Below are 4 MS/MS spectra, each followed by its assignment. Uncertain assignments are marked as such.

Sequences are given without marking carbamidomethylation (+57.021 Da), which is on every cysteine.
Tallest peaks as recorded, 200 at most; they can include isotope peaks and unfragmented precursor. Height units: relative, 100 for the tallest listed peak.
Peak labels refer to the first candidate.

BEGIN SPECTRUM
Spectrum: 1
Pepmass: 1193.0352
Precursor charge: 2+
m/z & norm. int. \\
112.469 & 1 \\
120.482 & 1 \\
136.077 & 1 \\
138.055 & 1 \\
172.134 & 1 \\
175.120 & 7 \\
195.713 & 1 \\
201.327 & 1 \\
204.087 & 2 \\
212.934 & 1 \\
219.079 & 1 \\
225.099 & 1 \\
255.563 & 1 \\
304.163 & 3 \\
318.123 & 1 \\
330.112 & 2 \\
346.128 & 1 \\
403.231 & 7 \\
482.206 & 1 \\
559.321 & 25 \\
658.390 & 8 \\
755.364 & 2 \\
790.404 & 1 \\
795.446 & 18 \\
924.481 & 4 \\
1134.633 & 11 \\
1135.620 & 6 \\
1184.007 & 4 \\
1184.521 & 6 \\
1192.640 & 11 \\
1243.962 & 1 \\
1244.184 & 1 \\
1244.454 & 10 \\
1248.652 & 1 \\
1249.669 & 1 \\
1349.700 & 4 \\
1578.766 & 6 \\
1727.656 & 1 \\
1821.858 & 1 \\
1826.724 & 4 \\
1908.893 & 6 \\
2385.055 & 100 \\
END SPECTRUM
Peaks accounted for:
mz,ion
175.120,y1
304.163,y2
403.231,y3
559.321,y5
658.390,y6
795.446,y7
924.481,y8
1134.633,y10
1248.652,y11
1349.700,y12
1578.766,y15
1821.858,y18
1908.893,y19
219.079,b2
1727.656,b17
1826.724,b18
330.112,b3-H2O
1184.007,precursor-H2O(2+)
2385.055,precursor
Leading candidate: MSEESGGEGGDTNPLEHVGVVER
Assignment confidence: firm, 99%
Error: +0.3 ppm; Matched intensity: 80%; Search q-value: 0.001; Protein: Sodium stibogluconate resistance protein (Tb07.27E10.660, Q57ZF5); Peptide ends: one end was not made by the enzyme

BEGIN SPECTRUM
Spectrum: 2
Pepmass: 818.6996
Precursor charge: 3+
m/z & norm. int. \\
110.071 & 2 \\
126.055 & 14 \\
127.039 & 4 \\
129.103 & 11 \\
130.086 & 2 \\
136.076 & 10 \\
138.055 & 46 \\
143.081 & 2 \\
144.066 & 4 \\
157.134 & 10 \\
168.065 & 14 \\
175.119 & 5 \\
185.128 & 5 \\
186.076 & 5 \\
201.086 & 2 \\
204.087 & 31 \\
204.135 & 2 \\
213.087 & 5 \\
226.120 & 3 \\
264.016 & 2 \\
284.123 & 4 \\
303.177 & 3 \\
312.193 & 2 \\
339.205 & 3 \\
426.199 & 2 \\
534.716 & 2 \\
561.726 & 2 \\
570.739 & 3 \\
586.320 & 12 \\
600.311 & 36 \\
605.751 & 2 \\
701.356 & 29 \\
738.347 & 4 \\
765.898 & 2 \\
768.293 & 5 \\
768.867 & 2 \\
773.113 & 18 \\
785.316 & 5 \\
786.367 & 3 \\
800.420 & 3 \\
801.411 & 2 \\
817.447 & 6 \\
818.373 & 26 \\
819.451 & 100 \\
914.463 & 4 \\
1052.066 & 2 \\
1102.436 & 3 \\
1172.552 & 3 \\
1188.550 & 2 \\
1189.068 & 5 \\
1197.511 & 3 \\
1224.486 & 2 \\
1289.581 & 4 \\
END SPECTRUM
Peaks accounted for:
mz,ion
175.119,y1
303.177,y2
600.311,y5
701.356,y6
800.420,y7
914.463,y8
1172.552,y10
786.367,y15(2+)
785.316,b9
768.293,b9-NH3
818.373,precursor(3+)
284.123,int(APD)
426.199,int(PAEQ)
Leading candidate: NDANNGGAAPDAAAAEENVTPAEQR selected as M+1
Assignment confidence: fair, 75%
Alternatives: NDANN[Deamidated]GGAAPDAAAAEENVTPAEQR, speculative, 10%; something unlisted, speculative, 15%
Protein: NTF2 domain-containing protein (Tb10.70.5500, Q38C20)

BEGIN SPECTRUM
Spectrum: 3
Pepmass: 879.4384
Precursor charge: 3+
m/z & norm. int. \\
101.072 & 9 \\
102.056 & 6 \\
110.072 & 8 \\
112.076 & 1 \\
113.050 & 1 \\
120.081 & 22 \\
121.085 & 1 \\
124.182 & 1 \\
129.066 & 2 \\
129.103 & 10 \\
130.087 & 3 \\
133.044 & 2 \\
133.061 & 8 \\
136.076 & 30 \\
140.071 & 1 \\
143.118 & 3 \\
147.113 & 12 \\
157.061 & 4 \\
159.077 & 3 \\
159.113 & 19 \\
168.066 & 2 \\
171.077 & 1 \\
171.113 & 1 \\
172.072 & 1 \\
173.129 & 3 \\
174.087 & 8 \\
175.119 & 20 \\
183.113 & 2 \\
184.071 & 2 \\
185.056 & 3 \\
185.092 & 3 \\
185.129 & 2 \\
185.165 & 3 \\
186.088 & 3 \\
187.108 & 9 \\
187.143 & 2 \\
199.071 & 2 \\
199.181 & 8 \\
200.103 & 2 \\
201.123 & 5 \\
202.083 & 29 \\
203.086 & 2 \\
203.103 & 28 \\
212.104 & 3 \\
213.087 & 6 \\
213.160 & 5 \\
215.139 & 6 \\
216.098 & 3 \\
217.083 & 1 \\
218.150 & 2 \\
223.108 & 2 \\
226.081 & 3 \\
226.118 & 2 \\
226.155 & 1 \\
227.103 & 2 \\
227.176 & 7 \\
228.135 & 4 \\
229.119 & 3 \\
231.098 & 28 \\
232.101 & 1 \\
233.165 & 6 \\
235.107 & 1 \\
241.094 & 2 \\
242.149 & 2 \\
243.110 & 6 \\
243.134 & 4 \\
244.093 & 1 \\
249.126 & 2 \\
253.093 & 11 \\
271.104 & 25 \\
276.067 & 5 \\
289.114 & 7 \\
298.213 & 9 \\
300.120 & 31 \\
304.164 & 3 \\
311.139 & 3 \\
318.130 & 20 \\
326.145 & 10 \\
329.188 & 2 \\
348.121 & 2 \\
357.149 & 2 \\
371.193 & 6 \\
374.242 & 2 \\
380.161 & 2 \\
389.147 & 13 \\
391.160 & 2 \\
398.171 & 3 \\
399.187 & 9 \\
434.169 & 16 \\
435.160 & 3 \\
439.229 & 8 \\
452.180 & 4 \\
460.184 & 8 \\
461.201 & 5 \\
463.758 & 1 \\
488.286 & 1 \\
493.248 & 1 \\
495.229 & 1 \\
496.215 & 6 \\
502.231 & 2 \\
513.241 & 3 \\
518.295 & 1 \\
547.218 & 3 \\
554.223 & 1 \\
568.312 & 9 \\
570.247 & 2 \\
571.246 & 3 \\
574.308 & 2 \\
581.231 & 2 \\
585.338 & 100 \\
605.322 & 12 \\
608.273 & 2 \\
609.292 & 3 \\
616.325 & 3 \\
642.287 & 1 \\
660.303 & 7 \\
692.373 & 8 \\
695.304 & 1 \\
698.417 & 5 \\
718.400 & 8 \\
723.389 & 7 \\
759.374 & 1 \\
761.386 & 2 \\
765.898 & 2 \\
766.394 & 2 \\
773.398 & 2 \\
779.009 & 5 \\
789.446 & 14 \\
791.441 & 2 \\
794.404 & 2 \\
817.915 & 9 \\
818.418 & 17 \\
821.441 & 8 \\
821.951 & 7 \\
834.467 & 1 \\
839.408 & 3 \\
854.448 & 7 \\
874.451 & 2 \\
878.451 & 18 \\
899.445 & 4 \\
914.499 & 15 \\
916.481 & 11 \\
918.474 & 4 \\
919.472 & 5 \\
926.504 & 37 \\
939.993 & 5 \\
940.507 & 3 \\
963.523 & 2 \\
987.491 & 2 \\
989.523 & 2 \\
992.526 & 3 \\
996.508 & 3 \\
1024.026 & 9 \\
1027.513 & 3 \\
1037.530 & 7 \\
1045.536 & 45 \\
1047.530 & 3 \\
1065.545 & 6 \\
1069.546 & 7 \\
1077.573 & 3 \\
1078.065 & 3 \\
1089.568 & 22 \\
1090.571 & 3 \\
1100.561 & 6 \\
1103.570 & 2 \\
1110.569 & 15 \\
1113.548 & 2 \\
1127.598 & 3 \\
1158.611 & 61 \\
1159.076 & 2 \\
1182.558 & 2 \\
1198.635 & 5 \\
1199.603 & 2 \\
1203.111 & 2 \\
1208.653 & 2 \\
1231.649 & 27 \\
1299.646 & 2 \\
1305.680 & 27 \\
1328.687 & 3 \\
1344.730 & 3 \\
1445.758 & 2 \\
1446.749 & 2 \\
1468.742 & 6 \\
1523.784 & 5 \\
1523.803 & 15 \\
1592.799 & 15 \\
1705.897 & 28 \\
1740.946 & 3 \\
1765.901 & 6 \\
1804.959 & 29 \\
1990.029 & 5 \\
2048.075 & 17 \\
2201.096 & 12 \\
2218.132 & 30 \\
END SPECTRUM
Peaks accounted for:
mz,ion
175.119,y1
304.164,y2
518.295,y4
605.322,y5
718.400,y6
789.446,y7
926.504,y8
463.758,y8(2+)
1089.568,y9
1231.649,y11
616.325,y11(2+)
1344.730,y12
1445.758,y13
723.389,y13(2+)
1592.799,y14
1705.897,y15
1804.959,y16
1990.029,y18
1024.026,y19(2+)
773.398,y22(3+)
1203.111,y23(2+)
231.098,b2
318.130,b3
213.087,b2-H2O
300.120,b3-H2O
399.187,b4-H2O
571.246,b6-H2O
2201.096,b22-H2O
203.103,a2
243.110,int(GGQ)
101.072,Q immonium
102.056,E immonium
110.072,H immonium
136.076,Y immonium
232.101,b2+i
1090.571,y9+i
1446.749,y13+i
Leading candidate: TESVGN[Deamidated]GGQVLM[Oxidation]TLAAYHALSTLER selected as M+1
Assignment confidence: good, 85%
Alternatives: something unlisted, speculative, 15%
Matched intensity: 31%; Protein: adenylate cyclase (Tb04.3I12.1040, Q583D2)

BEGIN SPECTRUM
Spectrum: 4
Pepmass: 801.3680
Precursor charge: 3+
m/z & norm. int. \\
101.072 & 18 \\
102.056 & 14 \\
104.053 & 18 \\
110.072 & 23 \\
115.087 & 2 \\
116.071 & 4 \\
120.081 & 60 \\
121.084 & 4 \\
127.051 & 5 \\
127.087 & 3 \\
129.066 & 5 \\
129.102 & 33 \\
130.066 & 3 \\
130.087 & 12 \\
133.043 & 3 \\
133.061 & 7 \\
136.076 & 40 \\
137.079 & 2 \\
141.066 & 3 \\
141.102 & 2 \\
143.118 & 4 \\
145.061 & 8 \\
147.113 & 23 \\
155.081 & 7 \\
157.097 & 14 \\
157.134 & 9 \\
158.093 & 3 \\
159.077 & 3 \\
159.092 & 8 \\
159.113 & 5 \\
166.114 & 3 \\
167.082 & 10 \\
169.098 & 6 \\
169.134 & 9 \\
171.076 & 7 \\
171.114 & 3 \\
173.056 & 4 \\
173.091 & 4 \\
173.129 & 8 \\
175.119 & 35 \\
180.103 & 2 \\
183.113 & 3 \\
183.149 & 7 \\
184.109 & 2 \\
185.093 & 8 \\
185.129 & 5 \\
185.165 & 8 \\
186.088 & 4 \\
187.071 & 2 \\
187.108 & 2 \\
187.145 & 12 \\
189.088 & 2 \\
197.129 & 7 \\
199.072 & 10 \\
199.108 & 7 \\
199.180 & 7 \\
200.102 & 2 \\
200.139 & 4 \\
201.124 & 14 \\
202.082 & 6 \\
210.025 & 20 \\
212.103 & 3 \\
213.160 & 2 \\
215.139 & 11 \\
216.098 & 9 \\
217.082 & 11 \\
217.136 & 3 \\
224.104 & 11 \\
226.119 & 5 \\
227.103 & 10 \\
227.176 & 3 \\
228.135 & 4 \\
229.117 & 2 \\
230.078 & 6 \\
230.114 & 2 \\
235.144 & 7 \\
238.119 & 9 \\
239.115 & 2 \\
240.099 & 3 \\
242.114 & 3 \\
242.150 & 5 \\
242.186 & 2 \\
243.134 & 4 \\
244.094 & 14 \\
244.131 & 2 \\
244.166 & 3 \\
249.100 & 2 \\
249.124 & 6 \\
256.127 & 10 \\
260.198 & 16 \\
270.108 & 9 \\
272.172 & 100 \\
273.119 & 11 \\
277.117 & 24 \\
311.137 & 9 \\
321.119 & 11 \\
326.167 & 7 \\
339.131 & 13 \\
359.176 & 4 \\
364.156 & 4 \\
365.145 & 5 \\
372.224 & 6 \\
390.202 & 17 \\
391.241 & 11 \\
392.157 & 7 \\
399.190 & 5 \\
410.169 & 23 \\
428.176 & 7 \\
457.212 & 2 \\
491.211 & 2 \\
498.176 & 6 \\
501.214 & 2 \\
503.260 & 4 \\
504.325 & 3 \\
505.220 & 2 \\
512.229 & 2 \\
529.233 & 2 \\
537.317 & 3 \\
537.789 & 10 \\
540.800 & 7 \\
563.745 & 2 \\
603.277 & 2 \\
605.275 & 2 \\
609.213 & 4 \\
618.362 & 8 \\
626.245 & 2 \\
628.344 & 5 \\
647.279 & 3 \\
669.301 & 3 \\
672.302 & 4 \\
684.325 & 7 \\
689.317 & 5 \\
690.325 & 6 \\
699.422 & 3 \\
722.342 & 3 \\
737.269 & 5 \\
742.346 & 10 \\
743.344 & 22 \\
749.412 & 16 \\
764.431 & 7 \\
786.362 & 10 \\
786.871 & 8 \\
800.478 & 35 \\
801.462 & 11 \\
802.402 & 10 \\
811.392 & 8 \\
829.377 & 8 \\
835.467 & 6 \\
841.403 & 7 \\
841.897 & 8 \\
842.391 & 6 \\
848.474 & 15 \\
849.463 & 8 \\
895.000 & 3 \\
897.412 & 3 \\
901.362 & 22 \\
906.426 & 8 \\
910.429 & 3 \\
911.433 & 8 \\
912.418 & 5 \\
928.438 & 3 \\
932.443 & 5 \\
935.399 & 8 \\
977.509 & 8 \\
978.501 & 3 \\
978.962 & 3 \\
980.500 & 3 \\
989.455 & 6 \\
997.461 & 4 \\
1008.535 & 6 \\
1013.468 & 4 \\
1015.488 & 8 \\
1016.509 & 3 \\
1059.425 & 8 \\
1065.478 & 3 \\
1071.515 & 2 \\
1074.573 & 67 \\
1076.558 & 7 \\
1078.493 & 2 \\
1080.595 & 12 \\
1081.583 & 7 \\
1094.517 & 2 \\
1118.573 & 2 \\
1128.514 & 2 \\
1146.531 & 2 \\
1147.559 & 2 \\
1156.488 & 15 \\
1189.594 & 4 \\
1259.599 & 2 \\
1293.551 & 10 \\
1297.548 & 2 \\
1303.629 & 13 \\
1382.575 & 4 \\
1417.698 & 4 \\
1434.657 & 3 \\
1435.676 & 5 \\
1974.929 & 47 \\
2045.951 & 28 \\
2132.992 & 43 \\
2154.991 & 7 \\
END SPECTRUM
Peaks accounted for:
mz,ion
147.113,y1
260.198,y2
391.241,y3
504.325,y4
618.362,y5
749.412,y6
848.474,y7
977.509,y8
1074.573,y9
537.789,y9(2+)
1189.594,y10
1303.629,y11
1434.657,y12
786.362,y13(2+)
1974.929,y16
2045.951,y17
2132.992,y18
173.056,b2
270.108,b3
428.176,b5
1128.514,b20(2+)
129.102,y1-H2O
130.087,y1-NH3
242.186,y2-H2O
841.403,y14-H2O(2+)
841.897,y14-NH3(2+)
978.962,y16-H2O(2+)
339.131,b4-H2O
410.169,b5-H2O
145.061,a2
242.114,a3
238.119,int(PSA-H2O)
256.127,int(PSA)
359.176,int(MNL)
457.212,int(PEVM)
498.176,int(HMND)
101.072,Q immonium
102.056,E immonium
104.053,M immonium
110.072,H immonium
120.081,F immonium
121.084,F immonium+i
842.391,y14-NH3(2+)+i
Leading candidate: N[Deamidated]GPSAFQQHMNDPEVMNLMLK
Assignment confidence: firm, 98%
Error: -1.8 ppm; Matched intensity: 37%; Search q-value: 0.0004; Protein: STI1 domain-containing protein (Tb06.4F7.320, Q585Z8)

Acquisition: The origin of the sample is Trypanosoma brucei. The digestion used trypsin. Data were collected on Q Exactive. The software merged each recognised isotope cluster into one peak at charge 1.